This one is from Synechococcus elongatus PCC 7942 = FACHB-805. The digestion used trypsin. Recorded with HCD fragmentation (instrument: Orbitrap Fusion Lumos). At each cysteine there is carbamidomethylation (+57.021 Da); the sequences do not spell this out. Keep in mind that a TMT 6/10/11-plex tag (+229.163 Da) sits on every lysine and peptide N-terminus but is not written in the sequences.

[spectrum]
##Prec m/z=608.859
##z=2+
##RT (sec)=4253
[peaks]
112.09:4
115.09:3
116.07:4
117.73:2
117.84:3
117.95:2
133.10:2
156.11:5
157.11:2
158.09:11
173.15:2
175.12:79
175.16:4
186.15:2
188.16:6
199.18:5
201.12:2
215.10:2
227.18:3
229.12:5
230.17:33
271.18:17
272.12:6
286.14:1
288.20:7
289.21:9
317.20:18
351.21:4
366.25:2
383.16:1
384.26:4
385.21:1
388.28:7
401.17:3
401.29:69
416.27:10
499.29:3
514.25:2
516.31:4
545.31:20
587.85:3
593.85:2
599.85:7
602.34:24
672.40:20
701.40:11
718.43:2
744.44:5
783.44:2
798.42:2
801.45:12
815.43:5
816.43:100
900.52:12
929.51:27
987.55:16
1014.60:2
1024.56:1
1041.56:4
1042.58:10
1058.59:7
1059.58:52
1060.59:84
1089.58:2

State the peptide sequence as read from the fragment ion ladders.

The precursor ion at m/z 608.859 carries charge 2+, so its neutral mass is 1215.703 Da.

For the y series, read from the C-terminus and start from water plus a proton (19.018):
y1 175.12: +156.10 = R
y2 288.20: +113.08 = L/I
y3 401.29: +113.09 = L/I
y4 516.31: +115.02 = D
y ion 672.40: +156.09 = possibly R, or G + V
y ion 801.45: +129.05 = E
y ion 900.52: +99.07 = V
Taking the last y ion from MH+ leaves 316.19 = S with the terminal +229.16

b ladder, starting at 1.007 for a proton, read from the N-terminus:
b1 317.20: +316.19 = S with the terminal +229.16
b2 416.27: +99.07 = V
b3 545.31: +129.04 = E
b4 602.34: +57.03 = G
b5 701.40: +99.06 = V
b6 816.43: +115.03 = D
b7 929.51: +113.08 = L/I
End of the b ladder to MH+ - H2O: 269.19 = possibly L/I + R

We match the spectrum to SVEGVDLLR, calculated mass 1215.703 Da. These steps cannot tell L from I.

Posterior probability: 99%
Assignments: b6 at 816.43, y1 at 175.12, y3 at 401.29, whole tag at 230.17, b7 at 929.51, b4 at 602.34, y6 at 672.40, b3 at 545.31, b1 at 317.20, y2-17 at 271.18, y7 at 801.45, y8 at 900.52, b5 at 701.40, y1-17 at 158.09, b2 at 416.27, a1 at 289.21, precursor-18^2 at 599.85, a2 at 388.28, y2 at 288.20, internal GVD at 272.12, internal LL-28 at 199.18, internal VE at 229.12, y4 at 516.31, y3-17 at 384.26, immonium R-17 at 112.09, internal LL at 227.18, y4-17 at 499.29, internal EGVD at 401.17, internal VE-28 at 201.12, b6-18 at 798.42, y1-18 at 157.11, y7-18 at 783.44, internal VD at 215.10, internal VEG at 286.14, internal VEGV at 385.21